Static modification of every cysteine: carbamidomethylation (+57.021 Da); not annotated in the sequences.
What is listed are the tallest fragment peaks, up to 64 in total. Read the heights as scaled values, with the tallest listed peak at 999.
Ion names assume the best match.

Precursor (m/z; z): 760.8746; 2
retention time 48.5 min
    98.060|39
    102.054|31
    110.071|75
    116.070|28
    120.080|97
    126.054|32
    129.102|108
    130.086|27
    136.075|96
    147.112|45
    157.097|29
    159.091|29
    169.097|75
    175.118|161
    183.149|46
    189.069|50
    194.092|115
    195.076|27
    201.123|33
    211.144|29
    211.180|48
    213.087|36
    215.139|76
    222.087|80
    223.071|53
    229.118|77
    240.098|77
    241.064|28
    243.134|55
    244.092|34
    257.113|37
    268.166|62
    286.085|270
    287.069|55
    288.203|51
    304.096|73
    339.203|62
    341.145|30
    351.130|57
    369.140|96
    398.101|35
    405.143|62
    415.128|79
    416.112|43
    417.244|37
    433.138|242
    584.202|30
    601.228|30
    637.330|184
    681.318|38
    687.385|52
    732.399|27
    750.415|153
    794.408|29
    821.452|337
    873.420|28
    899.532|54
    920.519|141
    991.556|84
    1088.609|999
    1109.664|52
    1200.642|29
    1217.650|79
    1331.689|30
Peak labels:
175.118	y(1)
417.244	y(3)
637.330	y(5)
750.415	y(6)
821.452	y(7)
920.519	y(8)
991.556	y(9)
1088.609	y(10)
1217.650	y(11)
1331.689	y(12)
304.096	b(2)
433.138	b(3)
601.228	b(5)
732.399	y(6)-H2O
240.098	b(2)-CH4SO
286.085	b(2)-H2O
287.069	b(2)-NH3
369.140	b(3)-CH4SO
415.128	b(3)-H2O
416.112	b(3)-NH3
584.202	b(5)-NH3
405.143	a(3)
169.097	int(PA)
215.139	int(LE-CO)
243.134	int(LE)
244.092	int(NE)
268.166	int(PAV)
339.203	int(PAVA)
341.145	int(NEP)
102.054	E immonium
136.075	Y immonium
Peptide candidates:
  (ac)-M(ox)NEPAVAIGYLER (confidence 85%)
  something else (confidence 15%)
PTMs: acetylation on the N-terminus and oxidation on M1; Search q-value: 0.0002; Neutral mass: 1519.735 Da

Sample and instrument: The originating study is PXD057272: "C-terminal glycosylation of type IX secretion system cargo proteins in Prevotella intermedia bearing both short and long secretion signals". Source organism: Prevotella intermedia ATCC 25611 = DSM 20706. Recorded for this sample: strain: ATCC 25611; medium: brain-heart infusion and tryptic soy broth with hemin, vitamin K and cysteine; time: 24 h growth. The digesting enzyme was trypsin. What were the spectra measured on? Orbitrap Fusion Lumos.